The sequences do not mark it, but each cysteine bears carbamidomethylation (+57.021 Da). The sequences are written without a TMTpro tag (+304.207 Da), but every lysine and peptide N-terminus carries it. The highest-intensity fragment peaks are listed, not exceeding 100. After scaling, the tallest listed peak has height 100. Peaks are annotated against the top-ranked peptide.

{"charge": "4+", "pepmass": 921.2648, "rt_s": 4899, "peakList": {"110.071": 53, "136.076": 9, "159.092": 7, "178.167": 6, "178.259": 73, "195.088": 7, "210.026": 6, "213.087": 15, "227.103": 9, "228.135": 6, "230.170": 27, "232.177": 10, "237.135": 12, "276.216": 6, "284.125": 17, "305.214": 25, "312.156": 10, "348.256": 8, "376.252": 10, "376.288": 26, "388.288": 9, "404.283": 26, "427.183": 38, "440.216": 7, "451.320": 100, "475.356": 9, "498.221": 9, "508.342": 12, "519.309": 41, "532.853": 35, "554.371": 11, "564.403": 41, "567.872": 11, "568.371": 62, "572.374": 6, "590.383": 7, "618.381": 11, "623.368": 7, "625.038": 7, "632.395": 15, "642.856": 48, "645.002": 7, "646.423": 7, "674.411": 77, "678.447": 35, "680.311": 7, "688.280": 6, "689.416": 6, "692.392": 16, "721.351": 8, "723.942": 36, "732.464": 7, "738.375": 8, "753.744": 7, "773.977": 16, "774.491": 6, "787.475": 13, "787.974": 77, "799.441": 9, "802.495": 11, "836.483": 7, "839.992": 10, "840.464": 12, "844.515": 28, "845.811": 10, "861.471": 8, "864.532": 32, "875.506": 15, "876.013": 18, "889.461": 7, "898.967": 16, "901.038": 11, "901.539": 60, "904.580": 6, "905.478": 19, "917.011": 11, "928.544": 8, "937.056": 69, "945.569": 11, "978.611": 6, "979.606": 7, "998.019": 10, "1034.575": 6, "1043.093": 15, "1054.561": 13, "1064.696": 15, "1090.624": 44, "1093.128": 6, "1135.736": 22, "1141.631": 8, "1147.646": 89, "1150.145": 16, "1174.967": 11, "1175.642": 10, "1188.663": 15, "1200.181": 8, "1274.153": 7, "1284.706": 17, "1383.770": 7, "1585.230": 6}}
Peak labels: immonium H = 110.071, immonium W = 159.092, internal HG = 195.088, internal PD = 213.087, internal PE = 227.103, internal VQ = 228.135, internal VH = 237.135, internal APD = 284.125, whole tag = 305.214, internal PDV = 312.156, a1 = 376.288, b1 = 404.283, internal PDVD = 427.183, internal PDVQ = 440.216, y1 = 451.320, b2 = 519.309, b4++ = 532.853, y2 = 564.403, b5++ = 568.371, b3 = 632.395, y8++ = 642.856, b7++ = 674.411, y3 = 678.447, y9++ = 692.392, b8++ = 723.942, b9++ = 787.974, y11++ = 799.441, b10++ = 844.515, b18+++ = 845.811, y4 = 864.532, b11++ = 901.539, y13++ = 905.478, parent-NH3++++ = 917.011, b12-NH3++ = 928.544, b12++ = 937.056, y15++ = 998.019, b14-NH3++ = 1034.575, b14++ = 1043.093, y16++ = 1054.561, b4 = 1064.696, y6 = 1090.624, b5 = 1135.736, b16-NH3++ = 1141.631, y7 = 1147.646, b16++ = 1150.145, y20++ = 1274.153, y8 = 1284.706, y9 = 1383.770
Candidate sequences: {"VDIKAPDVQLNAPDVDVHGPEWNLK": "99%"}
Mods: only the fixed ones; Formula: C148[13C]21H268N36[15N]6O48; Neutral mass: 3681.030 Da; Residues whose order the peaks leave open: P6-D7, P13-D14, V15-D16, P20-E21

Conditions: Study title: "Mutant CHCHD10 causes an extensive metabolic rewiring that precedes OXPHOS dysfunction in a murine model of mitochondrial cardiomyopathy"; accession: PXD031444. Derived from Mus musculus. Sample conditions: material: heart. The protein sample was treated with trypsin for digestion. The instrument was Orbitrap Fusion Lumos, and the fragmentation method was HCD.